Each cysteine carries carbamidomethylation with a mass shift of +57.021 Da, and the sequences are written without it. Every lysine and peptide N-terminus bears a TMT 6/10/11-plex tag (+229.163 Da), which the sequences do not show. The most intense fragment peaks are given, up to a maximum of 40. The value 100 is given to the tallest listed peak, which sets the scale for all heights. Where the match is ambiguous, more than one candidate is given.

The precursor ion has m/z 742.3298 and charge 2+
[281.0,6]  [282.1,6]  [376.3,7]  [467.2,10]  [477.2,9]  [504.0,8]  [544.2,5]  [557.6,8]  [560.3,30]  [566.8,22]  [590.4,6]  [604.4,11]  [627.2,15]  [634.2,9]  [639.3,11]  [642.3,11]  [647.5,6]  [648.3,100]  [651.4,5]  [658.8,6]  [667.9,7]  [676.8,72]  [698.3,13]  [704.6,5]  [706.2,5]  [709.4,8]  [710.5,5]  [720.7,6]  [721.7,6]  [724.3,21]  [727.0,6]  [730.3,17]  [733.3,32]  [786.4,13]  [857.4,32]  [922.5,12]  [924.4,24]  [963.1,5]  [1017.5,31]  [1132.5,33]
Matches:
  QDSPEACDYGL, probability 0.99
Modified residues: only the fixed ones | Chemical formula: C59[13C]4H95N14[15N]O24S | Calculated monoisotopic mass: 1482.6500 Da | Mass error: -3.3 ppm | Matched intensity: 38% | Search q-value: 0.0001 | Species: Rattus norvegicus | Cleavage: one end was not made by the enzyme | Order taken from the database: Q1-S3, P4-E5, Y9-L11
Explained peaks:
467.2  y4
560.3  b3
627.2  y5
639.3  b4-H2O
698.3  y6
733.3  precursor-H2O 2+
786.4  b5
857.4  b6
924.4  y8
1017.5  b7
1132.5  b8

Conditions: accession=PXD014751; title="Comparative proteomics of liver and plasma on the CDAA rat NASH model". Material from Rattus norvegicus was analysed. Experimental condition: strain: Han Wistar (RjHan:WI); time: 12 weeks on diet; diet: CDAA and CSAA animals mixed in one TMT plex. Proteins were subjected to digestion with trypsin. The fragmentation method was CID, and the measurements were made on Orbitrap Fusion Lumos. Fragment masses are of low resolution, good to about 0.5 m/z.